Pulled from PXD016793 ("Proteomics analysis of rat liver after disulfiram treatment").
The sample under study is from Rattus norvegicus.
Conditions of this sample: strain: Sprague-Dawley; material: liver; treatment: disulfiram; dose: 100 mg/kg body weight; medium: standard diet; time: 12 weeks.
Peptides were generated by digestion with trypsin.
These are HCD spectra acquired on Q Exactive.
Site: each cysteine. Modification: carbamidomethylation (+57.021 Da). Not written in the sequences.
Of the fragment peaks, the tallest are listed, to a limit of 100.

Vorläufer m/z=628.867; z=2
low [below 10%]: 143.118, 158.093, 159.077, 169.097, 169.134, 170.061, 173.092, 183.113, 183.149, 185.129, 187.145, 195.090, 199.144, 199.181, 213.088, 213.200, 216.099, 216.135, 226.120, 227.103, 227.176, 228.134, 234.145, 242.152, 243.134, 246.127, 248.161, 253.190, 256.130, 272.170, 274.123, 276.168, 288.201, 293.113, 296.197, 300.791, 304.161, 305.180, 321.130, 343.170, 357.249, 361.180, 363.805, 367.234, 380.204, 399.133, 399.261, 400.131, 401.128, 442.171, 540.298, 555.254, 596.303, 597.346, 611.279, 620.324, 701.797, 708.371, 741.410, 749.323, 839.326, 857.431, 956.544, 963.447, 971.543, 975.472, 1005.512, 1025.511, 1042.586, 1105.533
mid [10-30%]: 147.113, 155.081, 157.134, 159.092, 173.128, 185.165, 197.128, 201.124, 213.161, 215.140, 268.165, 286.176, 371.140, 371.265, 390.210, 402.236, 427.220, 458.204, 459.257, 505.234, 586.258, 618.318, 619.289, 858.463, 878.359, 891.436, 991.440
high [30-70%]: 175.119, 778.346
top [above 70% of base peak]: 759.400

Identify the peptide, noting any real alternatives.
LTALVPSESAIR
Assignment confidence: confident
Not ruled out: none

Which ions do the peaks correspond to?
175.119 is y1, 288.201 is y2, 759.400 is y7, 380.204 is y7 2+, 858.463 is y8, 971.543 is y9, 1042.586 is y10, 215.140 is b2, 286.176 is b3, 399.261 is b4, 158.093 is y1-NH3, 197.128 is b2-H2O, 268.165 is b3-H2O, 187.145 is a2, 371.265 is a4
Looks chimeric with: ADRDQYELLCLDNTR, 3+, precursor 627.96. Ions: 276.168 is y2, 343.170 is b3, 390.210 is y3, 505.234 is y4, 586.258 is b5, 618.318 is y5, 749.323 is b6, 778.346 is y6, 878.359 is b7, 891.436 is y7